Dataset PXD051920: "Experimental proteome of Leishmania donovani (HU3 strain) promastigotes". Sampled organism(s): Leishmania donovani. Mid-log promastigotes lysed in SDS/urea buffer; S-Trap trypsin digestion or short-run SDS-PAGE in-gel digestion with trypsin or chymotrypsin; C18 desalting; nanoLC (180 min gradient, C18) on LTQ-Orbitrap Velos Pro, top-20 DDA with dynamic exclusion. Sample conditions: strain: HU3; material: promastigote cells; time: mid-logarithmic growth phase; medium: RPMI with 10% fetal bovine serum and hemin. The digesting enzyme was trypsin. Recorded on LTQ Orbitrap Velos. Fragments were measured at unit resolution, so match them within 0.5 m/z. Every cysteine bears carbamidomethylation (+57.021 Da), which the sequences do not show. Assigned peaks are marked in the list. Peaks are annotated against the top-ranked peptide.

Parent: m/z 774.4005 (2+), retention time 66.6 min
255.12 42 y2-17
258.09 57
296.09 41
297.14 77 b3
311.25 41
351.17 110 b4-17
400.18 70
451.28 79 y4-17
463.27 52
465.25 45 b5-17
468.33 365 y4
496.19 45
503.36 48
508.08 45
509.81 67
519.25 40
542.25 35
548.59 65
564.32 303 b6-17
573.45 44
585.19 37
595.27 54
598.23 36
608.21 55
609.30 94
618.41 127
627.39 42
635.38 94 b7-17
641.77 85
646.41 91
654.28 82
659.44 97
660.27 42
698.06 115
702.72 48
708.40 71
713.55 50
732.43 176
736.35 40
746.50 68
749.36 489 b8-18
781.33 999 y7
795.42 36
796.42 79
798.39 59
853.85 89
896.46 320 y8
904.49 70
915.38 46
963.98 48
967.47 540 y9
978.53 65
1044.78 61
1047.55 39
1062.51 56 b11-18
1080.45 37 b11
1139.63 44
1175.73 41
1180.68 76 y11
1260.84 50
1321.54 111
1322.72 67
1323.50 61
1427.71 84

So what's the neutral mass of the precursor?
The calculation (m/z − 1.00728) × 2 returns 1546.786 Da.

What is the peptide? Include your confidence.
{"QPAANVADPSEPVPR": "confident, 99%"}